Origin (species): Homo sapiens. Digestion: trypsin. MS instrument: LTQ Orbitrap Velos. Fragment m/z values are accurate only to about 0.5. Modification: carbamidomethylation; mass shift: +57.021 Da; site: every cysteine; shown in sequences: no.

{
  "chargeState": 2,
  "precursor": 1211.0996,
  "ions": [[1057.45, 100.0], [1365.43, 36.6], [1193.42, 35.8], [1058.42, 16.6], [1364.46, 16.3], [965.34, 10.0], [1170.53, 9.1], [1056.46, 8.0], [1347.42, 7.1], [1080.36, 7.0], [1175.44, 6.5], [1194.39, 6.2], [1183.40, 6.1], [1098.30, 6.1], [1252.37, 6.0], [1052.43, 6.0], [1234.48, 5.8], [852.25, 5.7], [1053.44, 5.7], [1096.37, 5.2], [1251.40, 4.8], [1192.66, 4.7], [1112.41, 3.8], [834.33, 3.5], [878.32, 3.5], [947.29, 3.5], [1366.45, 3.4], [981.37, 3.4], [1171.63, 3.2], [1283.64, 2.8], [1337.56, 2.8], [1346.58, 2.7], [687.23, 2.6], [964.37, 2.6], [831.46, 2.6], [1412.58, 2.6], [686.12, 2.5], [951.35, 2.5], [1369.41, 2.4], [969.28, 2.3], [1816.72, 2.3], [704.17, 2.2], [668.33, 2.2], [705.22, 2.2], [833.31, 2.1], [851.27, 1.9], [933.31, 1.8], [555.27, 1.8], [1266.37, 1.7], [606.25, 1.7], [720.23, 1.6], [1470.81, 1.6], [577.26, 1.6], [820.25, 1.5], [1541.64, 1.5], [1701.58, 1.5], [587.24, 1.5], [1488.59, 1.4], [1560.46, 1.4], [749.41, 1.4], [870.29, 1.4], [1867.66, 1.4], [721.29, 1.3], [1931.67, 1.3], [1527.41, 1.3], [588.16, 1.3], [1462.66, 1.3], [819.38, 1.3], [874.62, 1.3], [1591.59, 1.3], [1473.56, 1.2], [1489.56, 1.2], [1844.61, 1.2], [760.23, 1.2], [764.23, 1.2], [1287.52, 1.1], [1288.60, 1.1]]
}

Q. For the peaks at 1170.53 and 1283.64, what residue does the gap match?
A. The gap equals 113.11 and corresponds to leucine or isoleucine (L/I), which has a residue mass of 113.08.

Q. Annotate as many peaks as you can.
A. 668.33: y5; 831.46: y6 +Y; 1057.45: y8 +PE; 1170.53: y9 +I; 1283.64: y10 +L; 1412.58: y11 +E; 1251.40: b10; 1364.46: b11 +I; 1234.48: b10-NH3; 1346.58: b11-H2O; 1347.42: b11-NH3; 852.25: a7; 981.37: a8; 1058.42: y8 isotope; 1171.63: y9 isotope

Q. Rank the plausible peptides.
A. VFIMDNCEELIPEYLNFIR[+6.0201] (confidence 99%)

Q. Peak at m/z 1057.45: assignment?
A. m/z 1057.45 is labelled y8, which refers to the last 8 residues (PEYLNFIR), charge 1+.

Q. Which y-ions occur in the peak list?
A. y5, y6, y8, y9, y10 and y11.

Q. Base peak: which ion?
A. That's y8 at m/z 1057.45, in other words the last 8 residues (PEYLNFIR), charge 1+.

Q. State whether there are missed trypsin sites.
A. It has none.